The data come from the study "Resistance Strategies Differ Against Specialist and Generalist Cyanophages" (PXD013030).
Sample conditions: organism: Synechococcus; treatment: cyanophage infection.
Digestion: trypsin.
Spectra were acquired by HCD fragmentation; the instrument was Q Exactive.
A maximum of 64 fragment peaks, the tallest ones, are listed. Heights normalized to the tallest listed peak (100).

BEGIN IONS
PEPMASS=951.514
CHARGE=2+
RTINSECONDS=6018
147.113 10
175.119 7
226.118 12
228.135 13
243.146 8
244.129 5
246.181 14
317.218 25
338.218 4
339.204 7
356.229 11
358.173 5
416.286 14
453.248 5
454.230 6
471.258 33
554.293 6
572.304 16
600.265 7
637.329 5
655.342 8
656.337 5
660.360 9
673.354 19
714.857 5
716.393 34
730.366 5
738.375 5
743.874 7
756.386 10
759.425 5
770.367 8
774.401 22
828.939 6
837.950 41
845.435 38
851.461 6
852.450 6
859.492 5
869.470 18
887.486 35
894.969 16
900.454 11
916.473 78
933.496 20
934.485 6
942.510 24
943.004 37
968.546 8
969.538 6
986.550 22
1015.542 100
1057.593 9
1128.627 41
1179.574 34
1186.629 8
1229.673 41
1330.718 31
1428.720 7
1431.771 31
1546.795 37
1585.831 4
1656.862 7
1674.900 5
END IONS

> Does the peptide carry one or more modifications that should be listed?
No, there is none to report.

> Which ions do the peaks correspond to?
y1 +K	147.11
y2 +V	246.18
y3 +A	317.22
y4 +V	416.29
y7 +GNE	716.39
y8 +E	845.44
y9 +A	916.47
y10 +V	1015.54
y11 +I	1128.63
y12 +T	1229.67
y13 +T	1330.72
y14 +T	1431.77
y15 +D	1546.80
y16 +K	1674.90
y16++	837.95
y17++ +N	894.97
b2 +IN	228.14
b3 +K	356.23
b4 +D	471.26
b5 +T	572.30
b6 +T	673.35
b7 +T	774.40
b8 +I	887.49
b9 +V	986.55
b10 +A	1057.59
b11 +E	1186.63
b14++ +GNE	743.87
b16 +VA	1656.86
b3-H2O	338.22
b3-NH3	339.20
b4-H2O	453.25
b4-NH3	454.23
b5-H2O	554.29
b6-H2O	655.34
b7-H2O	756.39
b8-H2O	869.47
b9-H2O	968.55
a8	859.49
precursor-H2O++	942.51
precursor-NH3++	943.00
int. NK	243.15
int. KD	244.13
int. NKD	358.17
b6-H2O 13C	656.34
b9-H2O 13C	969.54

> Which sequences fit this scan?
INKDTTTIVAEGNEVAVK - 99%

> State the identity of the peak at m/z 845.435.
At m/z 845.435: y8, corresponding to the last 8 residues (EGNEVAVK), charge 1+.